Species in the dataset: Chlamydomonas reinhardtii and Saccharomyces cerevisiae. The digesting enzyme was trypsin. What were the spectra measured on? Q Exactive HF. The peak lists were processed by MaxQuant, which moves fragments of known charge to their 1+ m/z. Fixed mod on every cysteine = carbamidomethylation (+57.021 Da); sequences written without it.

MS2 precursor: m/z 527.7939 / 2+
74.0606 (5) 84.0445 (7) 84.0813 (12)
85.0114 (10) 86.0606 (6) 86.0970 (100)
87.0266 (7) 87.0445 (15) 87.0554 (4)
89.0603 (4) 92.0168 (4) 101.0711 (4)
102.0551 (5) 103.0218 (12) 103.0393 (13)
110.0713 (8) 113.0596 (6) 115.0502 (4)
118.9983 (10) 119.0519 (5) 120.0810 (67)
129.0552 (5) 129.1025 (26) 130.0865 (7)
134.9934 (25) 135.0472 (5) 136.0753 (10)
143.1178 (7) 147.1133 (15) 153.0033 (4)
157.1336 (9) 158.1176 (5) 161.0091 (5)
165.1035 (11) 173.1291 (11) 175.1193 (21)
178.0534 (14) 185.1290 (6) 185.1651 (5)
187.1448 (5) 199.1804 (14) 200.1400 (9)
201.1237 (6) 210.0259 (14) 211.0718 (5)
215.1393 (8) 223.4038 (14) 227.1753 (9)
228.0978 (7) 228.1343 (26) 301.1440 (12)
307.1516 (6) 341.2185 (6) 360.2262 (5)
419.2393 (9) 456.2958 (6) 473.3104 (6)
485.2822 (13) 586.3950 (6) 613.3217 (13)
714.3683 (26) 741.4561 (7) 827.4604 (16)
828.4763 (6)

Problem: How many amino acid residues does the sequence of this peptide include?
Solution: 9 residues in total.

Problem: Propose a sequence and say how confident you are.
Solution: [+43.0058]-AILTGHPFR (confidence 85%)

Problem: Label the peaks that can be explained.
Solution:
175.1193  y1
419.2393  y3
613.3217  y5
714.3683  y6
827.4604  y7
115.0502  b1
228.1343  b2
341.2185  b3
87.0554  a1
200.1400  a2
187.1448  LT-CO internal
199.1804  IL-CO internal
215.1393  LT internal
227.1753  IL internal
74.0606  imm(T)
86.0970  imm(L/I)
110.0713  imm(H)
120.0810  imm(F)